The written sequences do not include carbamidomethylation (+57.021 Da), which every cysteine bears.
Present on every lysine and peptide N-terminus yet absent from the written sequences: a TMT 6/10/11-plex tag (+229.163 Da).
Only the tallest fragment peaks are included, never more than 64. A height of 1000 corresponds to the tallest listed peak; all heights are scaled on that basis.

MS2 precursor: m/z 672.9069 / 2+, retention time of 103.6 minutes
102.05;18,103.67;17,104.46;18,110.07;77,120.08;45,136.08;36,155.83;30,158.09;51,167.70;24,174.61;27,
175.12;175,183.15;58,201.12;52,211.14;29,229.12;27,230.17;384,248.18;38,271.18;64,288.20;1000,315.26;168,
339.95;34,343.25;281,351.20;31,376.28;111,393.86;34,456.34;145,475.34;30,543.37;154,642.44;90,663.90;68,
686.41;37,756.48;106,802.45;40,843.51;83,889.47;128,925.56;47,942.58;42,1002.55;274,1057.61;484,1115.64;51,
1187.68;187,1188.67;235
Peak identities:
158.09,y1-NH3+
175.12,y1+
201.12,internal-IS
229.12,internal-DL
230.17,whole tag
271.18,y2-NH3+
288.20,y2+
315.26,a1+
343.25,b1+
456.34,b2+
543.37,b3+
642.44,b4+
663.90,precursor-H2O++
756.48,b5+
802.45,y7+
843.51,b6+
889.47,y8+
942.58,b7+
1002.55,y9+
1057.61,b8+
Best hit: IISVNSVDLR
Probability: 0.99
Mods: only the fixed ones | Monoisotopic mass: 1343.7976 Da | Matched intensity: 76% | Bonds covered: 9 of 9 | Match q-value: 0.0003 | Species: Felis catus | Order not shown by the fragments: none

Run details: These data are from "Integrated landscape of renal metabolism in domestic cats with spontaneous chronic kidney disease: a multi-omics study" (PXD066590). Taxon: Felis catus. Experimental condition: material: kidney medulla. The protease used was trypsin. MS/MS acquired on Orbitrap Fusion Lumos.